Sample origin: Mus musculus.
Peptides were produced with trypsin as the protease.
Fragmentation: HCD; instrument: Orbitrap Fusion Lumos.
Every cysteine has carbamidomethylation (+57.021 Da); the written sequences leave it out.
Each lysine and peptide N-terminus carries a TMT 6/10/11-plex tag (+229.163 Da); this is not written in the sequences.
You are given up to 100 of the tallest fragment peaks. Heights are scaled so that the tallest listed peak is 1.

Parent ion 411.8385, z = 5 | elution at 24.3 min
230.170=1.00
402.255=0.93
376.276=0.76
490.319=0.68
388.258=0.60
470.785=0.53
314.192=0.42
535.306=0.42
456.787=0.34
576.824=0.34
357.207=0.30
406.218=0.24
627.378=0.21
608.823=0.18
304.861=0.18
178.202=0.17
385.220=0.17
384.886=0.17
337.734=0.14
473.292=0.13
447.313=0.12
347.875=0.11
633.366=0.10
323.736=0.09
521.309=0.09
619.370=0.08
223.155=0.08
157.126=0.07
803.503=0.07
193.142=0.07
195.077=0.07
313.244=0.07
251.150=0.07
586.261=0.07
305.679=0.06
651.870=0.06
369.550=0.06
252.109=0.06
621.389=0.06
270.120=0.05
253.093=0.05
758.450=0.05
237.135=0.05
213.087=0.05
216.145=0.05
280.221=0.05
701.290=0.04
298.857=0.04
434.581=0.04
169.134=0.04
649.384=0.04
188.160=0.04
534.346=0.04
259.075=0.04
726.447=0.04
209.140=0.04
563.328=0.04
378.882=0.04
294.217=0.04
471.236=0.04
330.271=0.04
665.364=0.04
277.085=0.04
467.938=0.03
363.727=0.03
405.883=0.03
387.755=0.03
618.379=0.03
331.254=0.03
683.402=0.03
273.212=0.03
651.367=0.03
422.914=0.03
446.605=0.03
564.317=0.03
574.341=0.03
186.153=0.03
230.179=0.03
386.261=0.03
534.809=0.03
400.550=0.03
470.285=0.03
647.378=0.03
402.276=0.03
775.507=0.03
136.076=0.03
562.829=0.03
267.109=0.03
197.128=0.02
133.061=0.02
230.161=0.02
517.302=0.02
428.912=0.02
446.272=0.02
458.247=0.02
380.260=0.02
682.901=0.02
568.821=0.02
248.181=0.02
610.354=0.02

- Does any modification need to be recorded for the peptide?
  Yes. Modification list: oxidation on M6.

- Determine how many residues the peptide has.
  It contains 11 residues.

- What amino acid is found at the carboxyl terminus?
  K, lysine.

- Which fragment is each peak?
  376.276: y1; 490.319: y2; 627.378: y3; 314.192: y3^2; 726.447: y4; 363.727: y4^2; 294.217: b1^2; 337.734: b2^2; 803.503: b3; 402.255: b3^2; 470.785: b4^2; 535.306: b5^2; 357.207: b5^3; 608.823: b6^2; 406.218: b6^3; 665.364: b7^2; 473.292: y2-17; 610.354: y3-17; 305.679: y3-17^2; 775.507: a3; 209.140: int(VH-28); 237.135: int(VH); 252.109: int(HN); 259.075: int(EM[+15.9949]-18); 267.109: int(EH); 277.085: int(EM[+15.9949]); 230.170: intact tag

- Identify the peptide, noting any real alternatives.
  KSEHEM[+15.9949]LVHNK [0.99]

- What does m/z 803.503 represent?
  Assignment for m/z 803.503: b3, i.e. the first 3 residues (KSE), charge 1+.